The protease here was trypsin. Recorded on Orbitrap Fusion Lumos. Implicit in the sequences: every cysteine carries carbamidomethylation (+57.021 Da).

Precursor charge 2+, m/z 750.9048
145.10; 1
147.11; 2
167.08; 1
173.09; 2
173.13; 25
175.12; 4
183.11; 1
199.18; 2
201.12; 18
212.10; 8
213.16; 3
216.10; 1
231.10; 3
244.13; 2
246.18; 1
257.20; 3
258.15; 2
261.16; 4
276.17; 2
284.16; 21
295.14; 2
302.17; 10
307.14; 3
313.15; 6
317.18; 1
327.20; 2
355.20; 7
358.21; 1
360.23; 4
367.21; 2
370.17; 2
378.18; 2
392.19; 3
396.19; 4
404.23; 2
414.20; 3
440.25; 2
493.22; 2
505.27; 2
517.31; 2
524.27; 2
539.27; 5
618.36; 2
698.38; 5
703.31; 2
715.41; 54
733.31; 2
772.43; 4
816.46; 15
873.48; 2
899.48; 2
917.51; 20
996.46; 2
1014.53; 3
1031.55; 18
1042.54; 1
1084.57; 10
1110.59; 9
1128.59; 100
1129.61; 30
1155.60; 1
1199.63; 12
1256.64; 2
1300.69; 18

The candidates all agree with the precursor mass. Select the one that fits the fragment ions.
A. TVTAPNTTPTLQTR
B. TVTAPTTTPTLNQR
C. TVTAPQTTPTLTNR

Select A (TVTAPNTTPTLQTR). b and y ions that find a matching peak: 14 for A, 8 for B and 7 for C.

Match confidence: 0.99
Annotation: 145.10: int. TA-28, 173.09: int. TA, 173.13: a2, 175.12: y1, 183.11: b2-18, 201.12: b2, 212.10: int. PN, 216.10: int. NT, 276.17: y2, 284.16: b3-18, 295.14: int. PNT-18, 302.17: b3, 313.15: int. PNT, 355.20: b4-18, 404.23: y3, 414.20: int. PNTT, 440.25: int. PTLQ, 517.31: y4, 618.36: y5, 698.38: y6-17, 715.41: y6, 816.46: y7, 917.51: y8, 1014.53: y9-17, 1031.55: y9, 1110.59: y10-18, 1128.59: y10, 1199.63: y11, 1300.69: y12